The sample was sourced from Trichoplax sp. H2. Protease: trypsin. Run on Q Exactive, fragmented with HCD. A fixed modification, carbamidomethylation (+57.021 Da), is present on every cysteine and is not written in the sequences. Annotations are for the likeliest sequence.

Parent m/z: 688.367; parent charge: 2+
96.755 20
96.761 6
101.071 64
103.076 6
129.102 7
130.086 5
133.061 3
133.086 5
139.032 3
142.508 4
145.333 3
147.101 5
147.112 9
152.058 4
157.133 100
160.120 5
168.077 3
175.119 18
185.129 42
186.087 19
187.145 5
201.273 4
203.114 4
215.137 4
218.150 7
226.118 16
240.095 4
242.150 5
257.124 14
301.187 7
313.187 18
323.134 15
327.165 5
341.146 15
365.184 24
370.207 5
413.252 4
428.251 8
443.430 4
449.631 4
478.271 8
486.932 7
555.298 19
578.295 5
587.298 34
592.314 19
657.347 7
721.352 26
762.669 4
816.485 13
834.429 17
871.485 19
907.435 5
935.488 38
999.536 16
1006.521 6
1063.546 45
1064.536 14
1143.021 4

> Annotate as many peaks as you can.
y1 +K 147.112 | y2 +A 218.150 | y3 +M[+15.9949] 365.184 | y4 +I 478.271 | y5 +N 592.314 | y6 +E 721.352 | y7 +L 834.429 | y8 +T 935.488 | y9 +A 1006.521 | y10 +G 1063.546 | b2 +AI 185.129 | b3 +Q 313.187 | b4 +G 370.207 | y1-H2O 129.102 | y1-NH3 130.086 | y3-CH4SO 301.187 | y8-CH4SO 871.485 | y11-H2O²⁺ 587.298 | a2 157.133 | internal QG 186.087 | internal TL-CO 187.145 | internal TL 215.137 | internal IQ 242.150 | internal QGA 257.124 | Imm-Q 101.071

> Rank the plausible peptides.
AIQGATLENIM[+15.9949]AK, firm, 99%